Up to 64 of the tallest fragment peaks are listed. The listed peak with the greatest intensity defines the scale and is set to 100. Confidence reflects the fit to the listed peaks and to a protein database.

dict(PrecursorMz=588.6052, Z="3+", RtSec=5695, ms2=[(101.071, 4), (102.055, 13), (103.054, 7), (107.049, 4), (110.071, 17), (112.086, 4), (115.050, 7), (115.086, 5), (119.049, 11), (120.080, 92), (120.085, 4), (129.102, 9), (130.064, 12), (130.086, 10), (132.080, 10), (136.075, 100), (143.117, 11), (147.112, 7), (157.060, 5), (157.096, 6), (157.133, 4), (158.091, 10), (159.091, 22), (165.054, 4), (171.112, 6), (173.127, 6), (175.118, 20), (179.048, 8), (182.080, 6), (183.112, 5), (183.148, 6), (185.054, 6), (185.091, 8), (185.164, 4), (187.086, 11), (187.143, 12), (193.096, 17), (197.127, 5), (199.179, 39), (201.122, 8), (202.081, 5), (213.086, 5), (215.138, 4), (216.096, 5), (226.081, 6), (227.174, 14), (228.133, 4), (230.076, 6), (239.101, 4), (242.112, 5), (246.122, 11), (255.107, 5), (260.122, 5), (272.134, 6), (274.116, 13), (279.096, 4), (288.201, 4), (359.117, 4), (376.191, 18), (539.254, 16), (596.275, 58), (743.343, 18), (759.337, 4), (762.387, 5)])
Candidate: LIAWYDNEYGYSNR - 99%
Theoretical neutral mass: 1762.7951 Da; Share of listed intensity explained: 44%; Bond coverage: 6 of 13
Peak assignments: 102.055 -> immonium E, 112.086 -> immonium R-NH3, 136.075 -> immonium Y, 158.091 -> y1-NH3, 159.091 -> immonium W, 175.118 -> y1, 199.179 -> a2, 202.081 -> internal SN, 227.174 -> b2, 230.076 -> internal DN, 272.134 -> y2-NH3, 279.096 -> internal YD, 359.117 -> internal DNE, 376.191 -> y3, 539.254 -> y4, 596.275 -> y5, 759.337 -> y6

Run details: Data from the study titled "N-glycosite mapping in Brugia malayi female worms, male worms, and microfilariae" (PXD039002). The sample comes from Brugia malayi. Sample conditions: material: microfilariae; time: microfilariae; treatment: PNGase F deglycosylation in 18O water; extract: total tryptic peptides (no enrichment). Proteolysis: trypsin. The spectra come from Q Exactive, and fragmentation was by HCD.